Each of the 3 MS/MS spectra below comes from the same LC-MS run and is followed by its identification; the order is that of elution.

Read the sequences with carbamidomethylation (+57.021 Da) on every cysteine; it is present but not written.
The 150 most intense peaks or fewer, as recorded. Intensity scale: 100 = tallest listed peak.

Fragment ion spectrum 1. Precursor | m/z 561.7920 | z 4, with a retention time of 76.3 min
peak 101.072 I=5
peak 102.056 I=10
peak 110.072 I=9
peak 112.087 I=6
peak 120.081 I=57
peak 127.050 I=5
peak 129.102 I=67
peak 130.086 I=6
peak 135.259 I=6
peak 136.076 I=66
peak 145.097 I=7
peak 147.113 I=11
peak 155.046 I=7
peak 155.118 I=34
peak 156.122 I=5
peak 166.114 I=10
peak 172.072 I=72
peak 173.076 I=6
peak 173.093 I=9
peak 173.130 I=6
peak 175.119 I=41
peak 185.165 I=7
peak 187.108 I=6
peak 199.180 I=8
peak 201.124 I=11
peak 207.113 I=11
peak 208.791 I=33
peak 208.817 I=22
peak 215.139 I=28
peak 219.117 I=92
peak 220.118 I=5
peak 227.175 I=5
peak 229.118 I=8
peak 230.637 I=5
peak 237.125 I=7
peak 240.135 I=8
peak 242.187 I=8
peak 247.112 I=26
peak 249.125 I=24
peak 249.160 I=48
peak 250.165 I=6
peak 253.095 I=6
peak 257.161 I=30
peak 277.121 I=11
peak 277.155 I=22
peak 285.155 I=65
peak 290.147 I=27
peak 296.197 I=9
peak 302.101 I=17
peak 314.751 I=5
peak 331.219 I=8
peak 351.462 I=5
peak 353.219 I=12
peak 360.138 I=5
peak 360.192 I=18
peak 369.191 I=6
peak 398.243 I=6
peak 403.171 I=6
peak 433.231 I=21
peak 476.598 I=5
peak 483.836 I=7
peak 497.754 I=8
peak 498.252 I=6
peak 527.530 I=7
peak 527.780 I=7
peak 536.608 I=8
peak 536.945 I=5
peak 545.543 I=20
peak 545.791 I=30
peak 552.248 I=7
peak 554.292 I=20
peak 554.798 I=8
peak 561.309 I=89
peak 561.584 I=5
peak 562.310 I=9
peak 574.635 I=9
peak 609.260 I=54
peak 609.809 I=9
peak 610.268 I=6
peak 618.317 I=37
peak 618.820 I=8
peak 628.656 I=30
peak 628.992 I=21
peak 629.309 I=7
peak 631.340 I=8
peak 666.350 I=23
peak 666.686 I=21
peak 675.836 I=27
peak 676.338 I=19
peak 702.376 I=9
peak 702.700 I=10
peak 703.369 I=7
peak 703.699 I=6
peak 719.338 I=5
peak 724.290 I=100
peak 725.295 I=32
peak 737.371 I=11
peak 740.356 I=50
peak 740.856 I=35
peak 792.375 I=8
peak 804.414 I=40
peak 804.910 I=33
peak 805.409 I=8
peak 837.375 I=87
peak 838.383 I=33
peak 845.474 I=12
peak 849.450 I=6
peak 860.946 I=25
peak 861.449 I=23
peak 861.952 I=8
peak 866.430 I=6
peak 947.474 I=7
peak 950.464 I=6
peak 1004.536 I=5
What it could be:
1) M[+15.9949]VLYLKEDQLEYLEERR with an M+1 precursor, very strong, 99%
Mods: oxidation on M1
Neutral mass: 2243.139 Da (M+1 peak)
Stretches of unproven order: M1-V2, Y12-E14
Peak annotations: [(101.072, "immonium Q"), (102.056, "immonium E"), (112.087, "immonium R-NH3"), (136.076, "immonium Y"), (166.114, "y2²⁺"), (175.119, "y1"), (219.117, "a2"), (220.118, "a2 13C"), (230.637, "y3²⁺"), (247.112, "b2"), (296.197, "b3-CH4SO"), (331.219, "y2"), (360.192, "b3"), (433.231, "y6²⁺"), (497.754, "y7²⁺"), (498.252, "y7²⁺ 13C"), (536.608, "y12³⁺"), (536.945, "y12³⁺ 13C"), (545.543, "parent-CH4SO⁴⁺"), (545.791, "parent-CH4SO⁴⁺ 13C"), (554.292, "y8²⁺"), (554.798, "y8²⁺ 13C"), (609.809, "y9-NH3²⁺"), (618.317, "y9²⁺"), (618.820, "y9²⁺ 13C"), (628.656, "y14³⁺"), (628.992, "y14³⁺ 13C"), (666.350, "y15³⁺"), (666.686, "y15³⁺ 13C"), (675.836, "y10²⁺"), (676.338, "y10²⁺ 13C"), (740.356, "y11²⁺"), (740.856, "y11²⁺ 13C"), (804.414, "y12²⁺"), (804.910, "y12²⁺ 13C"), (805.409, "y12²⁺ 13C2"), (860.946, "y13²⁺"), (861.449, "y13²⁺ 13C"), (861.952, "y13²⁺ 13C2")]

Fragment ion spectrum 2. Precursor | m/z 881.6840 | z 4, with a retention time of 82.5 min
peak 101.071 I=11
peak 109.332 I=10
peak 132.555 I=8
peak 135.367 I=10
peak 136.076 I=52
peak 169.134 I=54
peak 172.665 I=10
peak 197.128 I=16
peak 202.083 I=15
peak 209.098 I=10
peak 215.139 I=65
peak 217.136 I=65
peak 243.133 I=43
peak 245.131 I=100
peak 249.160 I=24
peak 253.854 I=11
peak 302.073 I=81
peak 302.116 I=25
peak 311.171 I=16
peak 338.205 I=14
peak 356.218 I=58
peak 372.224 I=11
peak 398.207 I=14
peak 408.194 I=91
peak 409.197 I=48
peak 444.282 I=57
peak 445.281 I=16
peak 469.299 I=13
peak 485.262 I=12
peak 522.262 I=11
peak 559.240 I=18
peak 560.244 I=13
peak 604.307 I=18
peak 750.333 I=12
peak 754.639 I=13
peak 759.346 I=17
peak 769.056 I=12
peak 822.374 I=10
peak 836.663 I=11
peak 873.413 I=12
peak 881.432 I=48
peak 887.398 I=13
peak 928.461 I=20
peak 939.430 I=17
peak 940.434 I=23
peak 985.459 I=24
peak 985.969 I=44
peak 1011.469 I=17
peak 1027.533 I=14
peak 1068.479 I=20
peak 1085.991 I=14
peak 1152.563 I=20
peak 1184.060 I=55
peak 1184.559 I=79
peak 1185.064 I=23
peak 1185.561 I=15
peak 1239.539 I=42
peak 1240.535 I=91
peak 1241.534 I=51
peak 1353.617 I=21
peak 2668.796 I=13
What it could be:
1) EILIEESNVQPVNSPVTVCGDIHGQFHDLM[+15.9949]K with an M+2 precursor, strong, 90%
Mods: oxidation on M30
Neutral mass: 3522.707 Da (M+2 peak)
Stretches of unproven order: E1-I2, E5-N8, P11-V12, N13-S14, P15-V16, T17-H27, D28-K31
Peak annotations: [(101.071, "immonium Q"), (215.139, "a2"), (243.133, "b2"), (311.171, "internal-PVN"), (338.205, "b3-H2O"), (356.218, "b3"), (469.299, "b4"), (485.262, "internal-LIEE"), (522.262, "y4"), (887.398, "y15²⁺"), (928.461, "b8"), (985.459, "y17²⁺"), (985.969, "y17²⁺ 13C"), (1027.533, "b9"), (1085.991, "y19²⁺"), (1184.060, "y21²⁺"), (1184.559, "y21²⁺ 13C"), (1185.064, "y21²⁺ 13C2"), (1185.561, "y21²⁺ 13C3")]

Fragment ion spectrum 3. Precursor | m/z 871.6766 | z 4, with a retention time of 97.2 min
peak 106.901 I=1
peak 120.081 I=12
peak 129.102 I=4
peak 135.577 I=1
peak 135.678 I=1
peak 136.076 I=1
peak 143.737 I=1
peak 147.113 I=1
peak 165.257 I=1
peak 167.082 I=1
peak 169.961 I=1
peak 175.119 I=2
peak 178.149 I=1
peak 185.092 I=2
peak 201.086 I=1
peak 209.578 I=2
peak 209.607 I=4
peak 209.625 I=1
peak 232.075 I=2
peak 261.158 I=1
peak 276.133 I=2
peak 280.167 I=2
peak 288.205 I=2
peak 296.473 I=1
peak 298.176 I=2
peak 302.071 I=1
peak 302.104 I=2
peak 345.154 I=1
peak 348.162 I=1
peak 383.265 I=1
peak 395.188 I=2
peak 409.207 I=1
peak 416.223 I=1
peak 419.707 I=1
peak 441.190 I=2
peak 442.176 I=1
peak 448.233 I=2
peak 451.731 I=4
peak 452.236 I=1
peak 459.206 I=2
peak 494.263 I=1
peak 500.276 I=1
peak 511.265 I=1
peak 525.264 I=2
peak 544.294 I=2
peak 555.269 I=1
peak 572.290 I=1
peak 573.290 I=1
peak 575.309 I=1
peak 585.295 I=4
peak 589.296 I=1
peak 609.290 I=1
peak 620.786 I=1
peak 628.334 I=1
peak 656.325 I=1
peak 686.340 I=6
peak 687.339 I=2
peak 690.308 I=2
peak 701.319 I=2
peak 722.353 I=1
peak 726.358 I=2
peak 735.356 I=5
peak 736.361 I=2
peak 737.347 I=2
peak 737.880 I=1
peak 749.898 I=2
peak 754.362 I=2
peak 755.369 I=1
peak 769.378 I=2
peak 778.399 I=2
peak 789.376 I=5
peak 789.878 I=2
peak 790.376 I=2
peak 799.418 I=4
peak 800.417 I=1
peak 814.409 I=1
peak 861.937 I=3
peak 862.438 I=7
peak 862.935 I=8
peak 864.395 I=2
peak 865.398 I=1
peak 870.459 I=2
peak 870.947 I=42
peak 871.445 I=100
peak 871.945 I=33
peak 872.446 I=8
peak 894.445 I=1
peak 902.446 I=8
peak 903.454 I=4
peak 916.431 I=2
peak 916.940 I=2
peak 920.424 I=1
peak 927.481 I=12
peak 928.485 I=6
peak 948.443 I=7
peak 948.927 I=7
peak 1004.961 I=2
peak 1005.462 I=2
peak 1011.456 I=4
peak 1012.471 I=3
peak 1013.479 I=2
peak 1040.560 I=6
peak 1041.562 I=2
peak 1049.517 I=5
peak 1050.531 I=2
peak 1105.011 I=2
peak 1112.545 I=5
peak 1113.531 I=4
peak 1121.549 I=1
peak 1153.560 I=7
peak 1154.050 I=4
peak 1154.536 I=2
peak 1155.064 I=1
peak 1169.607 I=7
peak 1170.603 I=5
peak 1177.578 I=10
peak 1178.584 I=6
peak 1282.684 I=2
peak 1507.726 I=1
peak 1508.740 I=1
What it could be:
1) FRCPEVLFQPSLIGMEAPGIHETTYN[+0.9840]SIM[+15.9949]K with an M+1 precursor, strong, 90%
Mods: deamidation on N26 and oxidation on M29
Neutral mass: 3482.677 Da (M+1 peak)
Stretches of unproven order: R2-E5, S11-L12, G14-A17, P18-I20, H21-Y25, S27-M29
Peak annotations: [(120.081, "immonium F"), (129.102, "y1-H2O"), (136.076, "immonium Y"), (147.113, "y1"), (280.167, "internal-PSL-H2O"), (298.176, "internal-PSL"), (348.162, "internal-SIM[+15.9949]"), (395.188, "b6²⁺"), (451.731, "b7²⁺"), (452.236, "b7²⁺ 13C"), (494.263, "y4"), (525.264, "b8²⁺"), (589.296, "b9²⁺"), (609.290, "y5"), (620.786, "y10²⁺"), (690.308, "b5"), (737.880, "b12²⁺"), (754.362, "y13²⁺"), (769.378, "y21³⁺"), (789.376, "b6"), (790.376, "b6 13C"), (814.409, "b14-NH3²⁺"), (902.446, "b7"), (903.454, "b7 13C"), (916.431, "y17-CH4SO²⁺"), (916.940, "y17-CH4SO²⁺ 13C"), (948.443, "y17²⁺"), (1004.961, "y18²⁺"), (1005.462, "y18²⁺ 13C"), (1049.517, "b8"), (1105.011, "y20²⁺"), (1112.545, "y29³⁺"), (1153.560, "y21²⁺"), (1177.578, "b9"), (1178.584, "b9 13C"), (1507.726, "y13"), (1508.740, "y13 13C")]

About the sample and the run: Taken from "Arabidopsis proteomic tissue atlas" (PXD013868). The sample was prepared from Arabidopsis thaliana. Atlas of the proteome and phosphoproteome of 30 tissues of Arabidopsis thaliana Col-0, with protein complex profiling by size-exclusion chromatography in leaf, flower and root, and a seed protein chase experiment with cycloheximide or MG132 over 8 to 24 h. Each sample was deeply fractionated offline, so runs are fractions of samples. Tissues homogenized, trypsin digested; full proteome fractionated by hydrophilic strong anion exchange (24 fractions), phosphopeptides IMAC-enriched and basic RP fractionated; native SEC (Superose 6, 80 fractions); DDA on Q Exactive HF. Experimental condition: strain: Columbia-0; genotype: wild type. Enzyme used for proteolysis: trypsin. The spectra come from Q Exactive HF, and fragmentation was by HCD.